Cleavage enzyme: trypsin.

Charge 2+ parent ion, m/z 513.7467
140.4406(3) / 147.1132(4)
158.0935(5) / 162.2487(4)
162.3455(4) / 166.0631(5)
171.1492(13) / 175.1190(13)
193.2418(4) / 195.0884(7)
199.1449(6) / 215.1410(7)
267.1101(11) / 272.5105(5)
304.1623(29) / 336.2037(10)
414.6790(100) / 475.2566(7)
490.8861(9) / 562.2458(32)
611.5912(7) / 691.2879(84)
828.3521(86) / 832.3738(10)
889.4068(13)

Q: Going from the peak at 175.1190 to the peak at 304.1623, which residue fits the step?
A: A residue mass of 129.0426, that of glutamate (E), matches the observed gap of 129.0433.

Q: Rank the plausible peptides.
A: VVHEEEER [almost certain]

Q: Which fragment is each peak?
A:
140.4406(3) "?" / 147.1132(4) "?"
158.0935(5) "y1-NH3+" / 162.2487(4) "?"
162.3455(4) "?" / 166.0631(5) "?"
171.1492(13) "a2+" / 175.1190(13) "y1+"
193.2418(4) "?" / 195.0884(7) "?"
199.1449(6) "b2+" / 215.1410(7) "?"
267.1101(11) "int(HE)" / 272.5105(5) "?"
304.1623(29) "y2+" / 336.2037(10) "b3+"
414.6790(100) "y6++" / 475.2566(7) "?"
490.8861(9) "?" / 562.2458(32) "y4+"
611.5912(7) "?" / 691.2879(84) "y5+"
828.3521(86) "y6+" / 832.3738(10) "?"
889.4068(13) "?"

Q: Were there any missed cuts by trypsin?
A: Count: 0.

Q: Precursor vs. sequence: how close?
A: Calculated m/z: 513.7462; error: +1.0 ppm.